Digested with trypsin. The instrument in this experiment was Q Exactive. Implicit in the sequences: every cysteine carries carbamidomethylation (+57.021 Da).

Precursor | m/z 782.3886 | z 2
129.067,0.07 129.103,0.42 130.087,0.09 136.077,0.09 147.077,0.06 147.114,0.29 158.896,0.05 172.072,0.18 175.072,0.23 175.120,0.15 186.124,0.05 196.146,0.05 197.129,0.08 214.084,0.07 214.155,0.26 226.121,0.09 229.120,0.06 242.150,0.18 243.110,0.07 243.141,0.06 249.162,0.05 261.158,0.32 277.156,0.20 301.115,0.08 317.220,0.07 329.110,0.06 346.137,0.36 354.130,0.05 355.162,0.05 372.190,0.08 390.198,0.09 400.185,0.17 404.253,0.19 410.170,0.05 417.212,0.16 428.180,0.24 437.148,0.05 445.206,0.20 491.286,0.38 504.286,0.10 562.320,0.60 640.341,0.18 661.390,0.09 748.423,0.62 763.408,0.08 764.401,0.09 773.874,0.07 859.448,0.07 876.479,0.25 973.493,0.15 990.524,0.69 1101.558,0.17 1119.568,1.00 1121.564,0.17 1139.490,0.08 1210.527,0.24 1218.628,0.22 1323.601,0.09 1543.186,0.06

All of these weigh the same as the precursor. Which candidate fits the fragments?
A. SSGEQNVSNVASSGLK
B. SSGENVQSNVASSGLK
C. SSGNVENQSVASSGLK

Option C.

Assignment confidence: 99%
Marked peaks:
m/z 129.103: y1-H2O
m/z 130.087: y1-NH3
m/z 147.077: a2
m/z 147.114: y1
m/z 172.072: internal-GN
m/z 175.072: b2
m/z 214.084: b3-H2O
m/z 229.120: internal-VE
m/z 243.110: internal-NQ
m/z 317.220: y3
m/z 329.110: b4-NH3
m/z 346.137: b4
m/z 400.185: internal-GNVE
m/z 404.253: y4
m/z 417.212: a5
m/z 428.180: b5-NH3
m/z 445.206: b5
m/z 491.286: y5
m/z 562.320: y6
m/z 661.390: y7
m/z 748.423: y8
m/z 773.874: precursor-NH3++
m/z 859.448: y9-NH3
m/z 876.479: y9
m/z 973.493: y10-NH3
m/z 990.524: y10
m/z 1101.558: y11-H2O
m/z 1119.568: y11
m/z 1218.628: y12